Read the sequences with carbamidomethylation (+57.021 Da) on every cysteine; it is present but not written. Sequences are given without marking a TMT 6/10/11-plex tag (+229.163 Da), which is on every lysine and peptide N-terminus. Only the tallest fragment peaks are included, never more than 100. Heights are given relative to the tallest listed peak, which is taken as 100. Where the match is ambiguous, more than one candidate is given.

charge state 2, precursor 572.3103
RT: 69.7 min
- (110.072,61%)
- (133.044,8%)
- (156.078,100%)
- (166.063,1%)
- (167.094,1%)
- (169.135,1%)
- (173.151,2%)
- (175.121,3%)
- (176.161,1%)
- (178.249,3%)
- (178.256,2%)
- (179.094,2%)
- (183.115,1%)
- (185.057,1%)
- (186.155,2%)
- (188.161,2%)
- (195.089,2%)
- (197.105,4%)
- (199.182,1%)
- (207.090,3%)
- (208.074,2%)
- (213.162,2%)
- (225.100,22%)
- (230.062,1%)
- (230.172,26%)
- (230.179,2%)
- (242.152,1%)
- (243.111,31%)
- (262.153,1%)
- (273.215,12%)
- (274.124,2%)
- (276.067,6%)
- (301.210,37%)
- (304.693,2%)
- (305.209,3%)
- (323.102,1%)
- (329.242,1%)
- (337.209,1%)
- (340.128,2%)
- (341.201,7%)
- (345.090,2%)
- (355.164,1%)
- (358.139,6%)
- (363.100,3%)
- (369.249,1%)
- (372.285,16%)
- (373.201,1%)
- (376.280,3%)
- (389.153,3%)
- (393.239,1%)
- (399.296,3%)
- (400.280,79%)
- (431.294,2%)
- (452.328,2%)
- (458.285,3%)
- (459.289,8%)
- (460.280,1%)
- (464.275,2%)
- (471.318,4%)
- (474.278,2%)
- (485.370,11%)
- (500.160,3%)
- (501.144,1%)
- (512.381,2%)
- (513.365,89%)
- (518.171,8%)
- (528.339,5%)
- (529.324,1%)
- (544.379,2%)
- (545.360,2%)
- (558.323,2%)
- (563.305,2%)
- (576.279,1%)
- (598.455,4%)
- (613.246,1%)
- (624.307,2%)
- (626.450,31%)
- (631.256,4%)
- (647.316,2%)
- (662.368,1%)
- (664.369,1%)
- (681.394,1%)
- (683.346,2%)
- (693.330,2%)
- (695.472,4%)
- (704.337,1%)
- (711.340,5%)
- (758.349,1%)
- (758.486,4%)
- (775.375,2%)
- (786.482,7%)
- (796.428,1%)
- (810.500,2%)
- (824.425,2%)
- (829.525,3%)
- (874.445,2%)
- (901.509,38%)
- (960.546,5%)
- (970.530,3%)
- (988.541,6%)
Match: AVIICDSH
P(correct): 0.99
Runners-up: none found
PTMs: only the fixed ones
Mass error: +9.1 ppm
Explained intensity: 81%
Cleavages seen: 7 of 7
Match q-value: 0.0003
Protein: Putative regulatory protein Dhaf_3895 (Dhaf_3895, B8FSC3)
Protein's organism: Desulfitobacterium hafniense
Precursor neutral mass: 1142.606 Da
Order taken from the database: none
What each peak is: {"y1": 156.078, "y2": 243.111, "y3": 358.139, "y4": 518.171, "y5": 631.256, "b1": 301.210, "b2": 400.280, "b3": 513.365, "b4": 626.450, "b5": 786.482, "b6": 901.509, "b7": 988.541, "y2-H2O": 225.100, "y3-H2O": 340.128, "y4-H2O": 500.160, "y5-H2O": 613.246, "b7-H2O": 970.530, "a1": 273.215, "a2": 372.285, "a3": 485.370, "a4": 598.455, "a5": 758.486, "a7": 960.546, "p-H2O^2": 563.305, "int. VI": 213.162, "int. IC": 274.124, "int. CD": 276.067, "int. CDS-H2O": 345.090, "int. CDS": 363.100, "int. ICD": 389.153, "immonium H": 110.072, "immonium C(cam)": 133.044, "whole tag": 230.172}

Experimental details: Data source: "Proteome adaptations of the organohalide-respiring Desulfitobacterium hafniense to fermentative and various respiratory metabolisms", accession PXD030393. Organism: Desulfitobacterium hafniense DCB-2. Conditions of this sample: strain: DCB-2; material: cells; extract: OFF-Gel peptide fraction; fraction: 05. Proteins were digested with trypsin. Mass spectrometer: Orbitrap Fusion Lumos. Fragmentation method: HCD.